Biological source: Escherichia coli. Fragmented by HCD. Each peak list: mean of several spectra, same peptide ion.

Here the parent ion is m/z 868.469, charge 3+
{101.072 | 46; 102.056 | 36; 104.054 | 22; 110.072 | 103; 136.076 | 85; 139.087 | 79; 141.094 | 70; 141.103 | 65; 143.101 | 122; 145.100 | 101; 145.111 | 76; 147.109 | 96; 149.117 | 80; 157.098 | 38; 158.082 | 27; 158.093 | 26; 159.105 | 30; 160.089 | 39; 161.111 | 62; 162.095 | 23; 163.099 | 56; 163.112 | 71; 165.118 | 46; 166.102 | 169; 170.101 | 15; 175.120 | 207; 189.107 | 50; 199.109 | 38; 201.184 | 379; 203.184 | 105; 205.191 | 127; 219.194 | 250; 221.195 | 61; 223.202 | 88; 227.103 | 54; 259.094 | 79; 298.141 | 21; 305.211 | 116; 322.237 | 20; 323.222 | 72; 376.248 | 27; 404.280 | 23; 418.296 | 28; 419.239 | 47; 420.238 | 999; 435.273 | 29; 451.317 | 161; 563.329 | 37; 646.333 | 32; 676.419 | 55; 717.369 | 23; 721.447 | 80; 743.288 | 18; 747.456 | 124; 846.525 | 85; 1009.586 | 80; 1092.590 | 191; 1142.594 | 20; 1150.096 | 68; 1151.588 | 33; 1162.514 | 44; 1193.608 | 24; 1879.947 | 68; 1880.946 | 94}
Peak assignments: 175.120 -> y1 +R | 435.273 -> y3 +FL | 563.329 -> y4 +Q | 676.419 -> y5 +L | 747.456 -> y6 +A | 846.525 -> y7 +V | 1009.586 -> y8 +Y | 721.447 -> y9(2+) +K(+304.21) | 1092.590 -> y16(2+) | 420.238 -> b1 +(+304.21)-D | 646.333 -> b3 +PE | 717.369 -> b4 +A | 1162.514 -> b8 | 158.093 -> y1-NH3 | 1150.096 -> b15-NH3(2+) | 298.141 -> internal PEA | 101.072 -> Q immonium | 102.056 -> E immonium | 136.076 -> Y immonium | 305.211 -> tag ion
Leading candidate: (+304.21)-DPEASENDK(+304.21)YVALQFLR
Match confidence: 99%
Competing matches: none in contention
Modifications: an iTRAQ 8-plex tag on the N-terminus and an iTRAQ 8-plex tag on K9 | Chemical formula: C102[13C]14H183N29[15N]2O36 | Calculated monoisotopic mass: 2602.3852 Da